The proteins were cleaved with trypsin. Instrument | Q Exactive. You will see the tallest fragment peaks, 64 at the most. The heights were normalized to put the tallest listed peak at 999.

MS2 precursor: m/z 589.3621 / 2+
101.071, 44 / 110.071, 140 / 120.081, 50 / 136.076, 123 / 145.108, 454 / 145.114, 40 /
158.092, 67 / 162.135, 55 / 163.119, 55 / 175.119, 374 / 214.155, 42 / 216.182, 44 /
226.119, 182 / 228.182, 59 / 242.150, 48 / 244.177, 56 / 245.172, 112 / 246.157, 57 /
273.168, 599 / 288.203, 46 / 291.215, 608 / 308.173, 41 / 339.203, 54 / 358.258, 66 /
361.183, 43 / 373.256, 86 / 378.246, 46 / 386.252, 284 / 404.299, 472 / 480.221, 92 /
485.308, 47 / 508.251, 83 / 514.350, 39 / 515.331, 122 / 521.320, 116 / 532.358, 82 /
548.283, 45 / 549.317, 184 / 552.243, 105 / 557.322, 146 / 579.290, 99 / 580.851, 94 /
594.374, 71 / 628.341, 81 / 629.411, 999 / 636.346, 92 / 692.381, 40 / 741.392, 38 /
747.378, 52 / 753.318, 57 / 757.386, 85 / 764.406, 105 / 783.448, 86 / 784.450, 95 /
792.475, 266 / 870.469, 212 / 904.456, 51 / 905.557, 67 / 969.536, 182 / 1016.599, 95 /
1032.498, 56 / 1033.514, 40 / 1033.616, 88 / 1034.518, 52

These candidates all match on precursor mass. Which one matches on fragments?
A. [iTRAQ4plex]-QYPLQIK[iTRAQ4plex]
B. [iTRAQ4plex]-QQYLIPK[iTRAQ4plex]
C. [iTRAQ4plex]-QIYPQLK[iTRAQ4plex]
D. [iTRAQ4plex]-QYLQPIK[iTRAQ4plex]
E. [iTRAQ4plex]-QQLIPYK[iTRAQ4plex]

C: [iTRAQ4plex]-QIYPQLK[iTRAQ4plex]. Per candidate, the matched b and y ions number 5 for A, 3 for B, 9 for C, 6 for D and 3 for E.

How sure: confident
Labelled peaks:
mz,ion
101.071,imm(Q)
136.076,imm(Y)
145.108,tag ion
214.155,internal QL-CO
226.119,internal PQ
242.150,internal QL
245.172,a1
273.168,b1
291.215,y1
339.203,internal PQL
358.258,a2
386.252,b2
404.299,y2
514.350,y3-H2O
515.331,y3-NH3
521.320,a3
532.358,y3
549.317,b3
580.851,parent-NH3²⁺
629.411,y4
792.475,y5
905.557,y6